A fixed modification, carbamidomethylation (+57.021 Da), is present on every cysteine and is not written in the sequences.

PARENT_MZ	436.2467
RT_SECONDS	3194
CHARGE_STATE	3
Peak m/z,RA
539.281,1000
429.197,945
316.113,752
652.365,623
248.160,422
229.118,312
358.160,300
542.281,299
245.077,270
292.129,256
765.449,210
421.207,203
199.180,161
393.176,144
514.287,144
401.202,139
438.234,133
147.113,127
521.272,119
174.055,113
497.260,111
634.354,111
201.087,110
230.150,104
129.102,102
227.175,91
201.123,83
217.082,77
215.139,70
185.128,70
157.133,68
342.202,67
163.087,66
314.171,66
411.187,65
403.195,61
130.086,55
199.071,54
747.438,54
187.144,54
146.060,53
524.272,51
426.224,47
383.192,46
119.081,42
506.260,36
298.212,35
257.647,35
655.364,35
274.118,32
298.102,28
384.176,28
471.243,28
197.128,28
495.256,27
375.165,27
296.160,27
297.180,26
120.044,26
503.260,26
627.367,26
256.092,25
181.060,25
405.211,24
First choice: IDEAILITW(+3.99)TK [good]
Precursor error: +0.2 ppm
Cleavages seen: 9 of 10
Source protein: Hexokinase-1 (HK1, P19367)
Residues: 163-173
Order not shown by the fragments: I1-D2
Assigned peaks:
mz,ion
539.281,y4
429.197,b4
316.113,int(DEA)
652.365,y5
248.160,y2
229.118,b2
358.160,b3
542.281,b5
245.077,int(DE)
292.129,int(TW(+3.99))
765.449,y6
421.207,y3-NH3
199.180,int(IL-CO)
393.176,int(TW(+3.99)T)
514.287,a5
401.202,a4
438.234,y3
147.113,y1
521.272,y4-H2O
634.354,y5-H2O
201.087,int(EA)
230.150,y2-H2O
129.102,y1-H2O
227.175,int(IL)
201.123,a2
217.082,int(DE-CO)
215.139,int(IT)
185.128,int(AI)
157.133,int(AI-CO)
314.171,int(EAI)
411.187,b4-H2O
130.086,y1-NH3
747.438,y6-H2O
187.144,int(IT-CO)
524.272,b5-H2O
506.260,int(ITW(+3.99)T)
298.212,int(AIL)
655.364,b6
274.118,int(TW(+3.99)-H2O)
298.102,int(DEA-H2O)
197.128,int(IT-H2O)
375.165,int(TW(+3.99)T-H2O)
296.160,int(EAI-H2O)
627.367,a6
405.211,int(ITW(+3.99))

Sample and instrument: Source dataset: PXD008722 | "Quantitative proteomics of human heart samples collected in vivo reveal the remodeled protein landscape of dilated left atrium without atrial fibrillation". The specimen is from Homo sapiens. Sample conditions: material: right atrium biopsy; clinical group: mitral valve regurgitation; fraction: 1. Proteins were proteolysed with trypsin. The peptide ions were fragmented by HCD; the mass spectrometer was Q Exactive.